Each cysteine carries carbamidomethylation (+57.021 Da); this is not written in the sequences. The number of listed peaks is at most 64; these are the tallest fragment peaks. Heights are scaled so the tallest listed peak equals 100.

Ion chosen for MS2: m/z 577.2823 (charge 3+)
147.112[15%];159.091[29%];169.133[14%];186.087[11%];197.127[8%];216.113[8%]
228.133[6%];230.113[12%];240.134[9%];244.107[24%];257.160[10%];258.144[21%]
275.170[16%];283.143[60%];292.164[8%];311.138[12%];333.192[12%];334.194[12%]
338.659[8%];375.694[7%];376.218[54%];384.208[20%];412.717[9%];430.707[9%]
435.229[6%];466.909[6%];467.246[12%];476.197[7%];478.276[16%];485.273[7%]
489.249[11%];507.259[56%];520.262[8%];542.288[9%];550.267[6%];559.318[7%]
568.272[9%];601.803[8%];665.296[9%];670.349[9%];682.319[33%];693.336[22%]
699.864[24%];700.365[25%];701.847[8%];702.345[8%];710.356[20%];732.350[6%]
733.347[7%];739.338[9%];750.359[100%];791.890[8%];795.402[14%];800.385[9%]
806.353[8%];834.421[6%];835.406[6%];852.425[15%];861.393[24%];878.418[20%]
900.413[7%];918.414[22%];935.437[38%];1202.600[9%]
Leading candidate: FYKENLGQGWMTQK
Match confidence: secure
Theoretical neutral mass: 1728.8294 Da | Bonds covered: 12 of 13 | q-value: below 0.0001 | Protein: Epoxide hydrolase 1 (EPHX1, P07099) | Organism: Homo sapiens | Residues the ladder does not order: K3-E4
Interpreted peaks:
* 147.11 = y1
* 159.09 = Imm-W
* 186.09 = internal GQ
* 216.11 = internal GW-CO
* 228.13 = internal NL
* 230.11 = internal TQ
* 244.11 = internal GW
* 257.16 = y2-H2O
* 258.14 = y2-NH3
* 275.17 = y2
* 283.14 = a2
* 292.16 = internal YK
* 311.14 = b2
* 338.66 = y5-NH3^2
* 376.22 = y3
* 430.71 = y7-H2O^2
* 476.20 = internal GWMT
* 485.27 = internal KENL
* 489.25 = y4-H2O
* 507.26 = y4
* 550.27 = b4-H2O
* 568.27 = b4
* 665.30 = b5-NH3
* 682.32 = b5
* 693.34 = y5
* 701.85 = y12-NH3^2
* 702.35 = y12-NH3^2 iso1
* 710.36 = y12^2
* 732.35 = y6-H2O
* 750.36 = y6
* 791.89 = y13^2
* 795.40 = b6
* 834.42 = b7-H2O
* 835.41 = b7-NH3
* 852.43 = b7
* 861.39 = y7-NH3
* 878.42 = y7
* 918.41 = y8-NH3
* 935.44 = y8

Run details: Material from Homo sapiens was analysed. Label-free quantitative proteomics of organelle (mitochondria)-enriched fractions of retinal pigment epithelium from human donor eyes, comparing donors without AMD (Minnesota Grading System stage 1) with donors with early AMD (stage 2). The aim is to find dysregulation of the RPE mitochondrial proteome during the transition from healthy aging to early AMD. Conditions of this sample: material: retinal pigment epithelium, organelle-enriched fraction; clinical group: no AMD (Minnesota Grading System stage 1). The peptides result from digestion with trypsin. Acquisition was done on Orbitrap Fusion Lumos.